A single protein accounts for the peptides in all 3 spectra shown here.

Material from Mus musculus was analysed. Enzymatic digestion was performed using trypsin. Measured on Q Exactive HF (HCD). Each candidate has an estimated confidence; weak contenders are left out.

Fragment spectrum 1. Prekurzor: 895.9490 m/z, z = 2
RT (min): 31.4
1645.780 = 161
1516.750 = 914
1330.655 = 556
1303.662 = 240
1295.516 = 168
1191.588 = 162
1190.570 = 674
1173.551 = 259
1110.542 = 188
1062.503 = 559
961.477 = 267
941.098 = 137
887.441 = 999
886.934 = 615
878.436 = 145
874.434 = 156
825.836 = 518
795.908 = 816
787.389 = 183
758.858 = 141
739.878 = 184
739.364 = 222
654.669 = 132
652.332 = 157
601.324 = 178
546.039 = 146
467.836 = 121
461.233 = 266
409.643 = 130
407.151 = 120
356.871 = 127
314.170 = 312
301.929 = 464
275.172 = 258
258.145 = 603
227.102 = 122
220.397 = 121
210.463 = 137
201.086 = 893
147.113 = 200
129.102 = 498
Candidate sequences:
  AELSSLQTSRQEGEQK: 99%
Ion assignments: 147.113 y1; 275.172 y2; 461.233 y4; 874.434 y7; 961.477 y8; 1062.503 y9; 1190.570 y10; 1303.662 y11; 652.332 y11^2; 739.364 y13^2; 795.908 y14^2; 201.086 b2; 314.170 b3; 601.324 b6; 1330.655 b12; 758.858 b14^2; 129.102 y1-H2O; 258.145 y2-NH3; 1173.551 y10-NH3; 787.389 y14-NH3^2; 886.934 p-H2O^2; 887.441 p-NH3^2

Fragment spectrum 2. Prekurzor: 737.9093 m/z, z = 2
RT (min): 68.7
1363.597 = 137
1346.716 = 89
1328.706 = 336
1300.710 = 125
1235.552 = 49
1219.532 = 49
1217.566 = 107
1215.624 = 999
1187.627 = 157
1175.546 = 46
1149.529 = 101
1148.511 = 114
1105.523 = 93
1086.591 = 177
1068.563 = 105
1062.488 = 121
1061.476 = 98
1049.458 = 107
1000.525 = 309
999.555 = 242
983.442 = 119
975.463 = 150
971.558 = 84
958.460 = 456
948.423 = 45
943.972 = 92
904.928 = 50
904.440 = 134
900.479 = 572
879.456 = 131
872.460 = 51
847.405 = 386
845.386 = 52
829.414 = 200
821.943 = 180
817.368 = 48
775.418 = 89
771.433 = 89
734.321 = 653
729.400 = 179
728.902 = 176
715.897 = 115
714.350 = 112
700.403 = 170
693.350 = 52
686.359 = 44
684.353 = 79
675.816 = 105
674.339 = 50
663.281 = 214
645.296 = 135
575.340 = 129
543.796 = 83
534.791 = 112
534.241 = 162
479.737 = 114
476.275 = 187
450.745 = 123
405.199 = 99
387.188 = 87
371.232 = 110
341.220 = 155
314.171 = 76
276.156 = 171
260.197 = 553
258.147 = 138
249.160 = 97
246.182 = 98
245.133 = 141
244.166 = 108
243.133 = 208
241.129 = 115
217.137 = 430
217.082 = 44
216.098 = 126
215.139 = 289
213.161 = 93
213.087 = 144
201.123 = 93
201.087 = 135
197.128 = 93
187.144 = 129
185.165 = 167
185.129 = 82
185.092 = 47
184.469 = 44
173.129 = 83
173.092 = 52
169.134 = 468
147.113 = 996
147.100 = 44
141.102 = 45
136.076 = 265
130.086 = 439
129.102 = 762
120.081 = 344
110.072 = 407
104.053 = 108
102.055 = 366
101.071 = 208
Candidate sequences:
  TRLSLEAEVSELK: 98%
Ion assignments: 147.113 y1; 260.197 y2; 476.275 y4; 575.340 y5; 775.418 y7; 700.403 b6; 771.433 b7; 900.479 b8; 450.745 b8^2; 999.555 b9; 1086.591 b10; 543.796 b10^2; 1215.624 b11; 1328.706 b12; 129.102 y1-H2O; 130.086 y1-NH3; 371.232 y3-H2O; 686.359 y6-H2O; 1000.525 y9-NH3; 241.129 b2-NH3; 1068.563 b10-H2O; 534.791 b10-H2O^2; 971.558 a9; 1187.627 a11; 1300.710 a12; 728.902 p-H2O^2; 729.400 p-NH3^2; 314.171 internal-LEA; 387.188 internal-AEVS; 102.055 E immonium
Likely also present: LMEDRIAECSSQLAEEEEK, 3+, precursor 737.34. Ions: 245.133 b2; 276.156 y2; 405.199 y3; 534.241 y4; 663.281 y5; 734.321 y6; 847.405 y7; 975.463 y8; 1061.476 b9; 1148.511 b10; 1149.529 y10; 1363.597 b12

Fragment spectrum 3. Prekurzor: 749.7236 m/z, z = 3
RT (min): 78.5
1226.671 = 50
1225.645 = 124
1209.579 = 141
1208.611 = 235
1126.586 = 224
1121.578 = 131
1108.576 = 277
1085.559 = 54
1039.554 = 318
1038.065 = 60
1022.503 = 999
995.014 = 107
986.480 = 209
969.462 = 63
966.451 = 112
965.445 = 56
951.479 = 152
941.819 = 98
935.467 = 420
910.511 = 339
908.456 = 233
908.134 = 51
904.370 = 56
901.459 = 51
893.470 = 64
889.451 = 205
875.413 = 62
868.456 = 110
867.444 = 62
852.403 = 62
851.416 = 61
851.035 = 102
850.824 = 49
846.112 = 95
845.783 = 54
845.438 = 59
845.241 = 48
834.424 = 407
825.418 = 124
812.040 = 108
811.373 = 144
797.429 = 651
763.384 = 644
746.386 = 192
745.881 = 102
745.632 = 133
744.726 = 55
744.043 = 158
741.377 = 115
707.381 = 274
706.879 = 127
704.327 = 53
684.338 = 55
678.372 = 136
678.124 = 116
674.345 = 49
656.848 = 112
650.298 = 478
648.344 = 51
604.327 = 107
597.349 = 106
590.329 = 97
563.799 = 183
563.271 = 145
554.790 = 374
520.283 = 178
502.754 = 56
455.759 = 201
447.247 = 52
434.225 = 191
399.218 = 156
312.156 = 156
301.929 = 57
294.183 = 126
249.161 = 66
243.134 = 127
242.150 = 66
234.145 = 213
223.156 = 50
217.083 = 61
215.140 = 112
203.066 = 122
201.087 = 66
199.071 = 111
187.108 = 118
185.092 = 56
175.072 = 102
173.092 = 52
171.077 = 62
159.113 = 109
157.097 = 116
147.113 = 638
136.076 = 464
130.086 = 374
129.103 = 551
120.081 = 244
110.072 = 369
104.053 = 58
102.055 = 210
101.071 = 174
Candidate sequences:
  LQRAQAELESVSTALSEAESK: 99%
Ion assignments: 147.113 y1; 234.145 y2; 434.225 y4; 563.271 y5; 650.298 y6; 763.384 y7; 834.424 y8; 935.467 y9; 1022.503 y10; 1121.578 y11; 1208.611 y12; 242.150 b2; 597.349 b5; 797.429 b7; 399.218 b7^2; 910.511 b8; 455.759 b8^2; 1039.554 b9; 520.283 b9^2; 1126.586 b10; 563.799 b10^2; 1225.645 b11; 656.848 b12^2; 707.381 b13^2; 129.103 y1-H2O; 130.086 y1-NH3; 173.092 y3-H2O^2; 502.754 y10-H2O^2; 447.247 b8-NH3^2; 1108.576 b10-H2O; 554.790 b10-H2O^2; 604.327 b11-H2O^2; 648.344 b12-NH3^2; 744.043 p-NH3^3; 159.113 internal-SV-CO; 187.108 internal-SV; 199.071 internal-ES-H2O; 201.087 internal-AE; 215.140 internal-EL-CO; 217.083 internal-ES; 243.134 internal-EL; 101.071 Q immonium; 102.055 E immonium

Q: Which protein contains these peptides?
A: Myosin-14 (Myh14, Q6URW6).